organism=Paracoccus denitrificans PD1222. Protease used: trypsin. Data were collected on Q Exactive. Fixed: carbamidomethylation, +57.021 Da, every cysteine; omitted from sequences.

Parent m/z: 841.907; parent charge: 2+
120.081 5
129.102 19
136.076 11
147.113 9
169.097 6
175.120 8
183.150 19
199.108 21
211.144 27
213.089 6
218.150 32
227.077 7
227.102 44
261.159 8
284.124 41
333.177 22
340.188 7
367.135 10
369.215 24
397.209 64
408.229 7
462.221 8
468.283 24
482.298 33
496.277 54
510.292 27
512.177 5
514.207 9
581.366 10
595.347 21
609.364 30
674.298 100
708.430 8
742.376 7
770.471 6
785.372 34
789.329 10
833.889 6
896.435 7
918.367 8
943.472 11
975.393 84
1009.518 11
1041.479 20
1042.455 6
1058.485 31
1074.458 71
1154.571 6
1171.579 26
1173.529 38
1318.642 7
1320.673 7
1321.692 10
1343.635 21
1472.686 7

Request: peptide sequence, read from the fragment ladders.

The precursor has m/z 841.907 and charge 2+, which gives a neutral mass of 1681.799 Da.

For the y series, read from the C-terminus and start from water plus a proton (19.018):
y1 147.113: +128.095 = K
y2 218.150: +71.037 = A
y3 333.177: +115.027 = D
y4 462.221: +129.044 = E
y6 674.298: +212.077 = perhaps D + P (order unknown)
y7 789.329: +115.031 = D
y8 918.367: +129.038 = E
y9 975.393: +57.026 = G
y10 1074.458: +99.065 = V
y11 1173.529: +99.071 = V
y13 1343.635: +170.106 = perhaps A + V, or G + L/I (order unknown)
y14 1472.686: +129.051 = E
Whole peptide (MH+) minus the last y ion: 210.12 = perhaps L/I + P (order unknown)

The b ions, taken from the N-terminus, build up from a proton (1.007):
b2 211.144: +210.137 = perhaps L/I + P (order unknown)
b3 340.188: +129.044 = E
b4 397.209: +57.021 = G
b5 510.292: +113.083 = L/I
b6 609.364: +99.072 = V
b7 708.430: +99.066 = V
b ion 1009.518: +301.088 = perhaps D + W (order unknown)

What the steps support is {210.137}EGLVVGED{212.077}EDAK; they leave the rest open. Mass does not tell L from I, so L stands for either.

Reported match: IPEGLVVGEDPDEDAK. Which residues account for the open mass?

IP accounts for the 210.137 gap (calc. 210.137).
PD accounts for the 212.077 gap (calc. 212.080).
The peptide's calculated mass is 1681.805 Da.

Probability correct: 0.99
Peaks accounted for: y1 at 147.113; y2 at 218.150; y3 at 333.177; y4 at 462.221; y6 at 674.298; y7 at 789.329; y8 at 918.367; y9 at 975.393; y10 at 1074.458; y11 at 1173.529; y13 at 1343.635; y14 at 1472.686; y15 2+ at 785.372; b2 at 211.144; b3 at 340.188; b4 at 397.209; b5 at 510.292; b6 at 609.364; b7 at 708.430; b10 at 1009.518; y1-H2O at 129.102; a2 at 183.150; a4 at 369.215; a5 at 482.298; a6 at 581.366; internal PE-CO at 199.108; internal DP at 213.089; internal PE at 227.102; internal PEG at 284.124; internal PEGLV at 496.277; internal PEGLVV at 595.347